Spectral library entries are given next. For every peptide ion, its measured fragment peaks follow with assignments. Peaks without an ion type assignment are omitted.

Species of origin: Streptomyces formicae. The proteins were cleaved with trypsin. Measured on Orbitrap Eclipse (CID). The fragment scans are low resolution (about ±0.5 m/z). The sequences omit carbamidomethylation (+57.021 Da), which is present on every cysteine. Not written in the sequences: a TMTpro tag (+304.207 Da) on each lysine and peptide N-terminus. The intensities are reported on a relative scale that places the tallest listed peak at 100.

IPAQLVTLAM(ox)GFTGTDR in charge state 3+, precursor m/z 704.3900
391.21 12 y3
418.33 31 b1
419.21 7 b1 13C
448.20 55 y4
449.24 18 y4 13C
531.26 12 y5-18
533.81 7 y10-18^2+
549.27 48 y5
550.30 23 y5 13C
561.89 100 b8-18^2+
586.44 7 b3
593.33 11 y11^2+
597.48 7 b9-18^2+
606.40 69 b9^2+
679.94 38 b10^2+
686.43 26 a4
696.33 19 y6
714.45 24 b4
753.34 59 y7
754.36 28 y7 13C
781.94 20 b12^2+
798.93 9 y15^2+
827.54 11 b5
832.45 28 b13^2+
900.44 34 y8
911.42 8 b15^2+
926.59 24 b6
927.62 14 b6 13C
971.45 63 y9
972.42 43 y9 13C
1027.63 11 b7
1028.65 8 b7 13C
1084.53 11 y10
1140.79 10 b8
1185.57 14 y11
Estimated confidence: 99%